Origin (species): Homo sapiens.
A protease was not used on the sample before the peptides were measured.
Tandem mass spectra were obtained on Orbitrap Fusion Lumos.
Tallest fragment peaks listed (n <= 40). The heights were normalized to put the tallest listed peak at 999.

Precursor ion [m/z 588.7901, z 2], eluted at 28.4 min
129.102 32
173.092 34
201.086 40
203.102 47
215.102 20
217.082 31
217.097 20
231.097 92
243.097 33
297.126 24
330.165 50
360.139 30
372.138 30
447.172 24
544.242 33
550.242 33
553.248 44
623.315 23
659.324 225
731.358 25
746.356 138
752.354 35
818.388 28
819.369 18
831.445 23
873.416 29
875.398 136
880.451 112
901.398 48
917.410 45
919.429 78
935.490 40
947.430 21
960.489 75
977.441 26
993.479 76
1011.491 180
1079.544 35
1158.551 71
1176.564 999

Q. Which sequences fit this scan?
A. KEHEVEKMF
Confidence: 99%

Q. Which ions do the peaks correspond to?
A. p (1176.564), b8 (1011.491), b7 (880.451), y7 (919.429), b8-H2O (993.479), b6 (752.354), y2 (297.126), b5 (623.315)

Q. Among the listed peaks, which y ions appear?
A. y2 and y7.

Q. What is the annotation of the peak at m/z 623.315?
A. m/z 623.315 is b5: the first 5 residues (KEHEV), charge 1+.

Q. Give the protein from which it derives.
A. Vacuolar protein sorting-associated protein 33A (VPS33A, Q96AX1), residues 56 to 64.

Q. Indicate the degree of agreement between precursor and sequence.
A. From the calculated m/z, 588.7895, an error of +1.0 ppm follows.